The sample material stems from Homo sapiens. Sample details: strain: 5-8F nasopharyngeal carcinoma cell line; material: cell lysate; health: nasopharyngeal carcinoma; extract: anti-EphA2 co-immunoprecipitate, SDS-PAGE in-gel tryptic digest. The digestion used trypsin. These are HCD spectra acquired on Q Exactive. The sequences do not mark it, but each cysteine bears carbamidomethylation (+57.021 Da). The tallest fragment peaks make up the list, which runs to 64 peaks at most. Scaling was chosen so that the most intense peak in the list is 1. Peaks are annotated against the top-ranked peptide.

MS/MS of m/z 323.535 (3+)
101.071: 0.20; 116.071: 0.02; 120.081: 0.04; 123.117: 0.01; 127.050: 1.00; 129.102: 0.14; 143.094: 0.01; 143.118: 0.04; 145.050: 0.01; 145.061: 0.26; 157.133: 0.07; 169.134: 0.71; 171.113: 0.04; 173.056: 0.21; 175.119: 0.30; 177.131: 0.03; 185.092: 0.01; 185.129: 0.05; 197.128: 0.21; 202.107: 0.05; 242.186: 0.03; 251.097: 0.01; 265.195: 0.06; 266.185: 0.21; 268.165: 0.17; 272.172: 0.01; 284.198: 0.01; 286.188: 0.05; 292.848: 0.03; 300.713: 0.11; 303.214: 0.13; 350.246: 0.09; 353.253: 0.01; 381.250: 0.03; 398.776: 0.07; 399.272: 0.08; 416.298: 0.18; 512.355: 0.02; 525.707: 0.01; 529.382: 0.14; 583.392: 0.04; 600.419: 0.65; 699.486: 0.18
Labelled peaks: 143.118 (int. VA-CO); 145.061 (a2+); 157.133 (int. AI-CO); 169.134 (int. PV-CO); 171.113 (int. VA); 173.056 (b2+); 175.119 (y1+); 185.129 (int. AI); 197.128 (int. PV); 242.186 (int. LK); 265.195 (y4++); 266.185 (y7+++); 268.165 (int. PVA); 284.198 (int. VAI); 286.188 (y2-NH3+); 300.713 (y5++); 303.214 (y2+); 350.246 (y6++); 381.250 (int. PVAI); 398.776 (y7++); 399.272 (y3-NH3+); 416.298 (y3+); 512.355 (y4-NH3+); 529.382 (y4+); 583.392 (y5-NH3+); 600.419 (y5+); 699.486 (y6+)
Peptide: GDPVAILKR, probability 0.99
PTMs: none | Molecular formula: C43H77N13O12 | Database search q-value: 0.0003 | From protein: Ribosome-binding protein 1 (RRBP1, Q9P2E9) | Species: Homo sapiens | Precursor neutral mass: 967.583 Da | Order taken from the database: G1-D2